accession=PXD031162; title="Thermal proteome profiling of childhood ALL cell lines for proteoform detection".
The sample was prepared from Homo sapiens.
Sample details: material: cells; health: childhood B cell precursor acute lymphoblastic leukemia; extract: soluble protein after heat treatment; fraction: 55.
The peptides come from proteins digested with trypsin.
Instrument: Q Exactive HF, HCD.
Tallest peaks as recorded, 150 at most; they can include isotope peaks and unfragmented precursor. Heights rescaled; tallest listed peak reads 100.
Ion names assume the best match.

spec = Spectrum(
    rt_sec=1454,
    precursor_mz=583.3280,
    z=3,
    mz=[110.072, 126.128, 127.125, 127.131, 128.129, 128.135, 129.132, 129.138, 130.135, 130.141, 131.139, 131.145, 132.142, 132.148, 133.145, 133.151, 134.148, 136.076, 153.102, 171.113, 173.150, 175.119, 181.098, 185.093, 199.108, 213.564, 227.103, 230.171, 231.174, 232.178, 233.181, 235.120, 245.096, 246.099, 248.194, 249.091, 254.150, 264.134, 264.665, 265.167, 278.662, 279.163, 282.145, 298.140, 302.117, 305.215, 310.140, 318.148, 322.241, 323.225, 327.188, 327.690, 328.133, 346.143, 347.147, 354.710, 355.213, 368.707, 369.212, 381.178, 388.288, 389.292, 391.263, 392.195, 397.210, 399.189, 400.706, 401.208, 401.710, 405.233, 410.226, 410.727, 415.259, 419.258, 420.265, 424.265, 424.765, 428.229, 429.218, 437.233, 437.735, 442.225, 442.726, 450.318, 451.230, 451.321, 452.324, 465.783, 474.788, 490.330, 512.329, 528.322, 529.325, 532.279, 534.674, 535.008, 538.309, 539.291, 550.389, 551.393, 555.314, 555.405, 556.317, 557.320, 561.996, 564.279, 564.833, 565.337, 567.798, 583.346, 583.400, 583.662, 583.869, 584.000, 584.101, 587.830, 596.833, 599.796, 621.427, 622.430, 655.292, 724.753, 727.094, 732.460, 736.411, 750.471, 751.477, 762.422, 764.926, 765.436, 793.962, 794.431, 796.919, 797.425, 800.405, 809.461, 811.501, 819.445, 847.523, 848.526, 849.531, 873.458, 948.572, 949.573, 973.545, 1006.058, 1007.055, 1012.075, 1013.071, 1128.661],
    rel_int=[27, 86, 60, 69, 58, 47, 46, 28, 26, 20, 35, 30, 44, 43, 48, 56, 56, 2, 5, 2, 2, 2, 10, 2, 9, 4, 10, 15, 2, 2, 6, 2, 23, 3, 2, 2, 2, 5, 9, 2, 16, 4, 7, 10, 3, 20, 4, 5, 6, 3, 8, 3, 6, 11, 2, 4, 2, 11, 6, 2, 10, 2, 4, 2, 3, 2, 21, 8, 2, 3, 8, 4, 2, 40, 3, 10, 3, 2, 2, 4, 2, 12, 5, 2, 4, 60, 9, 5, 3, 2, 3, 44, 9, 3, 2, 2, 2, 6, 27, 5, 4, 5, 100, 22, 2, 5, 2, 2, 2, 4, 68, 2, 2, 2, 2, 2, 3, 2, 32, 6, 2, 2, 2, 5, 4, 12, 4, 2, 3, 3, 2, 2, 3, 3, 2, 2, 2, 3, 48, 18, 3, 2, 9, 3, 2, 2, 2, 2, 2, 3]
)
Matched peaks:
556.317: b2
126.128: reporter ion
127.131: reporter ion
451.321: y1
127.125: reporter ion
128.129: reporter ion
133.151: reporter ion
134.148: reporter ion
133.145: reporter ion
847.523: y5
128.135: reporter ion
129.132: reporter ion
132.142: reporter ion
528.322: a2
132.148: reporter ion
419.258: b1
131.139: reporter ion
621.427: y3
131.145: reporter ion
129.138: reporter ion
550.389: y2
110.072: immonium H
130.135: reporter ion
245.096: int(PM[+15.9949])
557.320: b2 M+1
400.706: b4++
130.141: reporter ion
305.215: whole tag
848.526: y5 M+1
278.662: b2++
442.225: b5-H2O++
750.471: y4
346.143: int(PM[+15.9949]T)
424.265: y5++
298.140: int(PEA)
181.098: int(TP-H2O)
227.103: int(PE)
199.108: int(TP)
948.572: y6
529.325: a2 M+1
452.324: y1 M+1
327.188: b3++
401.208: b4++ M+1
622.430: y3 M+1
328.133: int(PM[+15.9949]T-H2O)
539.291: b2-NH3
442.726: b5-H2O++ M+1
551.393: y2 M+1
564.279: b7++
732.460: y4-H2O
465.783: y6-H2O++
391.263: a1
736.411: b4-CH4SO
451.230: b5++
279.163: b2++ M+1
751.477: y4 M+1
424.765: y5++ M+1
420.265: b1 M+1
849.531: y5 M+2
949.573: y6 M+1
474.788: y6++
397.210: int(PEAV)
596.833: y8++
327.690: b3++ M+1
1128.661: y8-CH4SO
246.099: int(PM[+15.9949]) M+1
401.710: b4++ M+2
599.796: b8++
564.833: y8-CH4SO++
235.120: int(HP)
347.147: int(PM[+15.9949]T) M+1
800.405: b4
415.259: y5-H2O++
538.309: b2-H2O
392.195: b4-NH3++
587.830: y8-H2O++
399.189: int(TPEA)
561.996: parent-CH4SO+++
171.113: int(AV)
565.337: y8-CH4SO++ M+1
249.091: int(M[+15.9949]T)
Candidates, best first:
#1 [+304.2071]-NHPM[+15.9949]TPEAVK[+304.2071] - almost certain
Modified residues: a TMTpro tag on the N-terminus, oxidation on M4 and a TMTpro tag on K10
Precursor mass error: +2.2 ppm
Bond coverage: 9 of 9
Source protein: Peroxisomal multifunctional enzyme type 2 (HSD17B4, P51659)
Species: Homo sapiens
Precursor neutral mass: 1746.962 Da